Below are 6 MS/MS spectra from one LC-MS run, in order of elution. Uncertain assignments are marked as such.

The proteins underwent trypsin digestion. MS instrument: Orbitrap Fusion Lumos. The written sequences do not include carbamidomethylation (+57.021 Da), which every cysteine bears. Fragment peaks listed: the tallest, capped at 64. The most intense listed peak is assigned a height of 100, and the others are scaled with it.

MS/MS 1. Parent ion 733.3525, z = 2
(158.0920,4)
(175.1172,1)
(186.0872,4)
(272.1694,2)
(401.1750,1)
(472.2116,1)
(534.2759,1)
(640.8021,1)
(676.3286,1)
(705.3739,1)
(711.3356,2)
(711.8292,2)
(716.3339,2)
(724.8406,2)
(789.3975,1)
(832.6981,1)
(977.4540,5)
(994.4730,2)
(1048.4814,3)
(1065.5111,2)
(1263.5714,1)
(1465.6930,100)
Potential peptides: unknown
Neutral mass: 1464.690 Da

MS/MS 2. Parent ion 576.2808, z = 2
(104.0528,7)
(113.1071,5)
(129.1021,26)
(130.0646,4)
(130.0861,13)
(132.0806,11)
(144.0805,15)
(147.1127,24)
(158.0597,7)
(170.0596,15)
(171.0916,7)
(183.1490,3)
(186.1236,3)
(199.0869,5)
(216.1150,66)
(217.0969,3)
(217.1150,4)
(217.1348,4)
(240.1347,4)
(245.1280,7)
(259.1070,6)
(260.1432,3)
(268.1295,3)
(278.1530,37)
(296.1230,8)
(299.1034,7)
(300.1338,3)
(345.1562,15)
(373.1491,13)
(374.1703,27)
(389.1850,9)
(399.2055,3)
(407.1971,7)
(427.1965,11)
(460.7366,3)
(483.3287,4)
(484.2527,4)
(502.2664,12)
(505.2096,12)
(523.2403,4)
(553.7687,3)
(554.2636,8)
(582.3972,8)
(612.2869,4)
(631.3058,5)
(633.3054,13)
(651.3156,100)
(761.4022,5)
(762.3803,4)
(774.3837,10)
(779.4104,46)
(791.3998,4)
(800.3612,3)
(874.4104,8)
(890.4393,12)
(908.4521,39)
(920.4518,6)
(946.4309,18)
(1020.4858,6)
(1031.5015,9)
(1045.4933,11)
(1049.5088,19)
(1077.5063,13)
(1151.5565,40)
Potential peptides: no peptide assigned
Neutral mass: 1150.547 Da

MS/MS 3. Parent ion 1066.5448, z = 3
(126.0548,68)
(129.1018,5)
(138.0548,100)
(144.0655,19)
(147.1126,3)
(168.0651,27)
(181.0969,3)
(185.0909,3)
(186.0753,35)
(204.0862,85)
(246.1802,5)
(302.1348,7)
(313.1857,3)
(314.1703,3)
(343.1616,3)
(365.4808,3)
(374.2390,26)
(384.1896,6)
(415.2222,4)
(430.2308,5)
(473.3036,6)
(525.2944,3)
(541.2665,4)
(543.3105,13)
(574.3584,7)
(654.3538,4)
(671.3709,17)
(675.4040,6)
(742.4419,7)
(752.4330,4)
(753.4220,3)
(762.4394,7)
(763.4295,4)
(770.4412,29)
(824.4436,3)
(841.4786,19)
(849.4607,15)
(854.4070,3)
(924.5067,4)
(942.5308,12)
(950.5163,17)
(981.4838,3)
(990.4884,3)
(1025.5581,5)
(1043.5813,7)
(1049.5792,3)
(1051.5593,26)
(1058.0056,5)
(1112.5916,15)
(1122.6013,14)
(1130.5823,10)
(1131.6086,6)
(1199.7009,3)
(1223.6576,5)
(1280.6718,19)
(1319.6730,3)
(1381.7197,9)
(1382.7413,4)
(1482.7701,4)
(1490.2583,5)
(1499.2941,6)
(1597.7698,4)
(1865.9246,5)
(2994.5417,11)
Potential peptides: not identified
Neutral mass: 3196.613 Da

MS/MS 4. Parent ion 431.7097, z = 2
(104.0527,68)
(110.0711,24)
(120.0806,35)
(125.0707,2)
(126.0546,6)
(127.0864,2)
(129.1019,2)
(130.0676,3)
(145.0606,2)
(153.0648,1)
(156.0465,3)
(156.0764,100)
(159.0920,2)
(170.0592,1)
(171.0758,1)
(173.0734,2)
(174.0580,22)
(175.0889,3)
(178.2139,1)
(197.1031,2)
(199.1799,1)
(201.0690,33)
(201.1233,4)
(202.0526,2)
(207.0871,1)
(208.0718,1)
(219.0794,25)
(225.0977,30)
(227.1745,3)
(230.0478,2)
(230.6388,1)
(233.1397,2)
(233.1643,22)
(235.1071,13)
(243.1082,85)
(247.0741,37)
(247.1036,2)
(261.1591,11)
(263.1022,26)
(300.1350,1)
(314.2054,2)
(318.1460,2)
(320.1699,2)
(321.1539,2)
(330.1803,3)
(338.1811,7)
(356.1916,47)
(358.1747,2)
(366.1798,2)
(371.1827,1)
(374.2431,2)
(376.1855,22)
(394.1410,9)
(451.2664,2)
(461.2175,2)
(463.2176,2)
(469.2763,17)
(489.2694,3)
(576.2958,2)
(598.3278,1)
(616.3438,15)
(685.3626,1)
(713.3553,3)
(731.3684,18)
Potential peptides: unknown
Neutral mass: 861.405 Da

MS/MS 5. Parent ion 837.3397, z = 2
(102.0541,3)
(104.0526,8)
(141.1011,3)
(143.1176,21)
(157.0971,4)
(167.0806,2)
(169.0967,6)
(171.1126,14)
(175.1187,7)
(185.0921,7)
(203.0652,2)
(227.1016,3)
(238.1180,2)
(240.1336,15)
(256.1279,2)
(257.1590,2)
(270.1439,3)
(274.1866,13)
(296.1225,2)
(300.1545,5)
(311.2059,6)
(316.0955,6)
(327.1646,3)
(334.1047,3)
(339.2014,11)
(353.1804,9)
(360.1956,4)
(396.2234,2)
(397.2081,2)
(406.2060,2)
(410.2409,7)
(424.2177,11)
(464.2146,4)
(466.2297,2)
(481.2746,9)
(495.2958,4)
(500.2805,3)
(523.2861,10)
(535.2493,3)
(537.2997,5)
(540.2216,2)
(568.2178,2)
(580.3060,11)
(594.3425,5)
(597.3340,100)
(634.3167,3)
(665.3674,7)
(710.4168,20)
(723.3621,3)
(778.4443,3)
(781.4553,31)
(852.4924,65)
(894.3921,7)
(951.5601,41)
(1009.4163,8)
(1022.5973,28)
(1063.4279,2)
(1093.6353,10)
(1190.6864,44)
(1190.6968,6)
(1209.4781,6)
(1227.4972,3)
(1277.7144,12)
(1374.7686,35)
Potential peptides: none found
Neutral mass: 1672.665 Da
Some peaks fit a peptide that may have been co-isolated: GLEPSPAAVAALPPEVR, charge 2, m/z 837.46; its peaks: b2 171.1126, y1 175.1187, y2 274.1866, b3 300.1545, b4 397.2081, y4 500.2805, y5 597.3340, y6 710.4168, b8 723.3621, y7 781.4553, y8 852.4924, y9 951.5601, y10 1022.5973, y11 1093.6353, y12 1190.6864, y13 1277.7144, y14 1374.7686

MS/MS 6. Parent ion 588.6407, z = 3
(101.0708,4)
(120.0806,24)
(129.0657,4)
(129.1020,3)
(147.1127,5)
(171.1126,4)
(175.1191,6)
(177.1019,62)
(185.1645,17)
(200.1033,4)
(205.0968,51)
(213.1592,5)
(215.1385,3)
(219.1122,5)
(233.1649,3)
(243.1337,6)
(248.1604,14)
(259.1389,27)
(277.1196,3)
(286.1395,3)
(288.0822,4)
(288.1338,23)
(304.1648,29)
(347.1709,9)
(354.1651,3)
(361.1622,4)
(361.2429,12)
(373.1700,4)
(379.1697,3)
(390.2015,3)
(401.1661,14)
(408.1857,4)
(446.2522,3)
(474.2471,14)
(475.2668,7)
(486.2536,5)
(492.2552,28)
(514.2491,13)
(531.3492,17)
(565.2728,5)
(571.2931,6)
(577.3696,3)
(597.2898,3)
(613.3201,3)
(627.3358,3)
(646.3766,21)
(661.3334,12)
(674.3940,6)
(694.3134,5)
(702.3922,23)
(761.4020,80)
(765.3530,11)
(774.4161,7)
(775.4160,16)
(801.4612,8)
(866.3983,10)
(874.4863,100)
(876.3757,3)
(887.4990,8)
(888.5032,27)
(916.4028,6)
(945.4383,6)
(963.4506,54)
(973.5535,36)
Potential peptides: no confident match
Neutral mass: 1762.900 Da